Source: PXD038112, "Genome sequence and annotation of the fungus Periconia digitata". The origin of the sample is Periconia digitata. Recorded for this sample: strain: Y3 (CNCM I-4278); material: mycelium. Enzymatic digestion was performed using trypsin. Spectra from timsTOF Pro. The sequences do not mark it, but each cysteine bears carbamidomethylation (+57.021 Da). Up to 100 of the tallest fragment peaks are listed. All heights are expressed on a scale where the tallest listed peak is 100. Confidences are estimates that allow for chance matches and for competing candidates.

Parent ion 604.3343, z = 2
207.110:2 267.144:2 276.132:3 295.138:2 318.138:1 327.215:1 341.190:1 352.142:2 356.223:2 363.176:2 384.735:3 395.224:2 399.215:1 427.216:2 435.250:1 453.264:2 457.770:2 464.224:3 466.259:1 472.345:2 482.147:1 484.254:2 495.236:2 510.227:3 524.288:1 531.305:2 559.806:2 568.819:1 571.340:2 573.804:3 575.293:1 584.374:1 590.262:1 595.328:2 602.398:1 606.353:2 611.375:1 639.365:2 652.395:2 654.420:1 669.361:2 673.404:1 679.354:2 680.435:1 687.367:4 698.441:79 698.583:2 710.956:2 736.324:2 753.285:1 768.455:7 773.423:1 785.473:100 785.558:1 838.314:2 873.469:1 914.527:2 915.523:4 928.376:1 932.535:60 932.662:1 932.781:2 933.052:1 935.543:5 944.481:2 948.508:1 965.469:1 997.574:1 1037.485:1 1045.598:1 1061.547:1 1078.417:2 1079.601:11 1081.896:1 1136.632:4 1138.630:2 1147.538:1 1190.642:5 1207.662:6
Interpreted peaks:
y(7)	785.473
y(6)	698.441
y(8)	932.535
y(9)	1079.601
y(7)-NH3	768.455
prec	1207.662
y(10)	1136.632
y(8)-NH3	915.523
b(5)	510.227
b(3)	276.132
y(8)-H2O 2+	457.770
int(PELL)	453.264
y(9)-H2O 2+	531.305
b(7)	736.324
int(SPEL)	427.216
y(4)	472.345
prec-H2O 2+	595.328
y(10)-H2O 2+	559.806
y(8)-H2O	914.527
b(9)-H2O	944.481
b(10)	1061.547
y(10) 2+	568.819
y(6)-H2O	680.435
Call: AGFFSPELLVK - almost certain
Molecular formula: C59H90N12O15 | Error: -8.9 ppm | Matched intensity: 75% | Backbone bonds with an ion: 7 of 10 | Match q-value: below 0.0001 | Residues the ladder does not order: P6-E7, L8-V10